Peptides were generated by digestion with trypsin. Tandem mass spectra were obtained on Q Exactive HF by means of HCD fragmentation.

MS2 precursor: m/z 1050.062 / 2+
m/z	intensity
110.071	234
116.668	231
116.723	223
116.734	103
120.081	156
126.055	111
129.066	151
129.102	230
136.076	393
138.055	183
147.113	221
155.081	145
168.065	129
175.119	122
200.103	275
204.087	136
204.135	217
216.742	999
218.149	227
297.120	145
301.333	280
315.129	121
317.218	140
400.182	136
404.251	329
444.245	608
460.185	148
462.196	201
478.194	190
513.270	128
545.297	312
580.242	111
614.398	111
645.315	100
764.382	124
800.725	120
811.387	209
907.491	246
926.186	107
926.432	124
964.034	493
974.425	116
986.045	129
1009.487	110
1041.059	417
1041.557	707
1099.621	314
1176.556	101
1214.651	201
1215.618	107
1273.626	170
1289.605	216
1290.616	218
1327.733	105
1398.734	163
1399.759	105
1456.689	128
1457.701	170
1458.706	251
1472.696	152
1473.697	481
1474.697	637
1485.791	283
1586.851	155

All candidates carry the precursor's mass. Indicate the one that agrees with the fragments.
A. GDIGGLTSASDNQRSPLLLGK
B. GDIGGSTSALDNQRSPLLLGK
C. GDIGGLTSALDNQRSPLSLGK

C fits best. b and y ions that find a matching peak: 11 for A, 7 for B and 13 for C.

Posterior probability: 99%
Assigned peaks:
* 129.102 = y(1)-H2O
* 147.113 = y(1)
* 204.135 = y(2)
* 317.218 = y(3)
* 400.182 = b(5)
* 404.251 = y(4)
* 513.270 = b(6)
* 907.491 = y(18)(2+)
* 964.034 = y(19)(2+)
* 1041.059 = p-H2O(2+)
* 1041.557 = p-H2O(2+) iso1
* 1099.621 = y(10)
* 1214.651 = y(11)
* 1327.733 = y(12)
* 1485.791 = y(14)
* 1586.851 = y(15)